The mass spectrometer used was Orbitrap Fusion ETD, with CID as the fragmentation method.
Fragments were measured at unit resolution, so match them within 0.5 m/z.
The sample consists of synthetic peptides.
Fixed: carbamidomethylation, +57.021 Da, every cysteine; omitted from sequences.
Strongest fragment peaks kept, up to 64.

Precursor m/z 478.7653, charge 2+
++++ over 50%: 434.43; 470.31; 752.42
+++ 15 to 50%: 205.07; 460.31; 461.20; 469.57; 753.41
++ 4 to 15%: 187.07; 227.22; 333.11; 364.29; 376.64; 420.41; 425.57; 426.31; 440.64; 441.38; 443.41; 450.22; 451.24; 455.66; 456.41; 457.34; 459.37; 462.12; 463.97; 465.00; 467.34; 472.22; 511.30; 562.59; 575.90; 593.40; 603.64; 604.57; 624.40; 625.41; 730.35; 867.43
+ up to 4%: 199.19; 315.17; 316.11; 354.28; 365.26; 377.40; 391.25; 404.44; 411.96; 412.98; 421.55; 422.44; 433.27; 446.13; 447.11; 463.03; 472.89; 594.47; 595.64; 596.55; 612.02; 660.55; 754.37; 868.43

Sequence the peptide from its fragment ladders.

The neutral mass is 955.516 Da for the 2+ precursor at m/z 478.7653.

y ladder, read from the C-terminal end, beginning with water plus a proton (19.018):
y ion 205.07: +186.05 = possibly W, or A + D, or E + G, or S + V
y ion 333.11: +128.04 = K/Q
y ion 446.13: +113.02 = L/I
y ion 730.35: +284.22 = possibly F + H, or H + M(+15.99), or K/Q + R
Mass difference, last y ion to MH+: 226.17 = possibly E + P, or L/I + L/I

b ions: N-terminus first, starting mass one proton (1.007):
b2 227.22: +226.21 = possibly E + P, or L/I + L/I
b3 364.29: +137.07 = H
b4 511.30: +147.01 = F
b5 624.40: +113.10 = L/I
b6 752.42: +128.02 = K/Q
b7 867.43: +115.01 = D
Spacing between the final b ion and MH+ minus water: 71.08 = A

Partial sequence: (226.21 Da)HFL(K/Q)DA. L = Leu or Ile.

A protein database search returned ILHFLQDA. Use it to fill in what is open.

IL accounts for the 226.21 gap (calc. 226.168).
The peptide's calculated mass is 955.513 Da.

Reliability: very strong
Fragment annotation:
* 434.43 = b7++
* 752.42 = b6
* 753.41 = b6 M+1
* 469.57 = precursor-H2O++
* 205.07 = y2
* 624.40 = b5
* 730.35 = y6
* 625.41 = b5 M+1
* 364.29 = b3
* 333.11 = y3
* 187.07 = y2-H2O
* 867.43 = b7
* 511.30 = b4
* 227.22 = b2
* 199.19 = a2
* 446.13 = y4
* 315.17 = y3-H2O
* 868.43 = b7 M+1